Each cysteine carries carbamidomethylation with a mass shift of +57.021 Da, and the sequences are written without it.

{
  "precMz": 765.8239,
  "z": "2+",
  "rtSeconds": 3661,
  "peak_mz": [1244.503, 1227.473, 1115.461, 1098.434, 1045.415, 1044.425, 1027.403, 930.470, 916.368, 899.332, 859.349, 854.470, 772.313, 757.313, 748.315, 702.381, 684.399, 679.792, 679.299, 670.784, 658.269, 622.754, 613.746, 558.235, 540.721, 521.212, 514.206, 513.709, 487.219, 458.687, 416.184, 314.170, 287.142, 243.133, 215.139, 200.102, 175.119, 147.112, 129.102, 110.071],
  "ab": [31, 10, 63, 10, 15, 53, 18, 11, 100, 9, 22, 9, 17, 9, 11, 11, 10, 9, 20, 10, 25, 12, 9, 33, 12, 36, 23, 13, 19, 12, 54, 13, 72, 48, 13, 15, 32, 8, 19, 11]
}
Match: [Acetyl]-MLEAQGSNHGCER
Match probability: 0.99
Other contenders: n/a
Chemical formula: C59H95N21O23S2 | Theoretical neutral mass: 1529.6351 Da | Precursor error: -1.2 ppm | Bonds covered: 11 of 12 | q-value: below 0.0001 | Organism: Mus musculus
Peak annotations: 175.12 is y1, 521.21 is y4, 658.27 is y5, 772.31 is y6, 859.35 is y7, 916.37 is y8, 458.69 is y8(2+), 1044.43 is y9, 1115.46 is y10, 558.24 is y10(2+), 1244.50 is y11, 622.75 is y11(2+), 679.30 is y12(2+), 287.14 is b2, 416.18 is b3, 487.22 is b4, 1227.47 is b11, 899.33 is y8-NH3, 1027.40 is y9-NH3, 513.71 is y9-H2O(2+), 514.21 is y9-NH3(2+), 1098.43 is y10-NH3, 613.75 is y11-H2O(2+), 670.78 is y12-NH3(2+), 757.31 is precursor-NH3(2+), 200.10 is internal AQ, 215.14 is internal LE-CO, 243.13 is internal LE, 314.17 is internal LEA, 110.07 is imm H

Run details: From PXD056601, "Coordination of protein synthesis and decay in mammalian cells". The material is from Mus musculus. Protease: trypsin. Measured on Orbitrap Exploris 480 (HCD).